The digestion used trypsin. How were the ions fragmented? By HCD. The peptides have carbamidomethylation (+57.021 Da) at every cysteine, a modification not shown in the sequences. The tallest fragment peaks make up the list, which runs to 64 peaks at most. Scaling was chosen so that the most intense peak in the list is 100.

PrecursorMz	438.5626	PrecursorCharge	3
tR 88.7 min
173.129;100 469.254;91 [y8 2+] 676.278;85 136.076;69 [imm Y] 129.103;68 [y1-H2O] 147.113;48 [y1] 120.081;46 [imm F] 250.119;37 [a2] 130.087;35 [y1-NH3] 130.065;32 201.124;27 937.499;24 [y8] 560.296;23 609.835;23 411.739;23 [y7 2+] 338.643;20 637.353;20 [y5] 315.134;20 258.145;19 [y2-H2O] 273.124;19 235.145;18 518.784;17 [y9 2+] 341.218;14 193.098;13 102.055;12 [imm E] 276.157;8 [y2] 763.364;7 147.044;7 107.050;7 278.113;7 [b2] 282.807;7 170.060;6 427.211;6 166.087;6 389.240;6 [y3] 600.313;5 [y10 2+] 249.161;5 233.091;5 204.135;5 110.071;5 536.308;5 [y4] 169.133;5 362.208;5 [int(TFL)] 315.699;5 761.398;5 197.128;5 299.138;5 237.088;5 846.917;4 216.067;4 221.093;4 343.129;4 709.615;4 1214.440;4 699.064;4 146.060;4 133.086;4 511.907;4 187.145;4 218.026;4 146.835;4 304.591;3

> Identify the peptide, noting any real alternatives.
NYVN[Deamidated]GKTFLEK, probability 99%

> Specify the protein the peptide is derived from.
Proteasome subunit alpha type-2 (PSMA2, P25787), residues 166 to 176.

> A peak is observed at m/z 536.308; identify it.
m/z 536.308 is assigned as y4, that is, the last 4 residues (FLEK), charge 1+.

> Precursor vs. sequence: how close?
The error is -0.3 ppm relative to the theoretical m/z of 438.5627.

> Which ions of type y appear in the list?
y1, y2, y3, y4, y5, y7, y8, y9 and y10.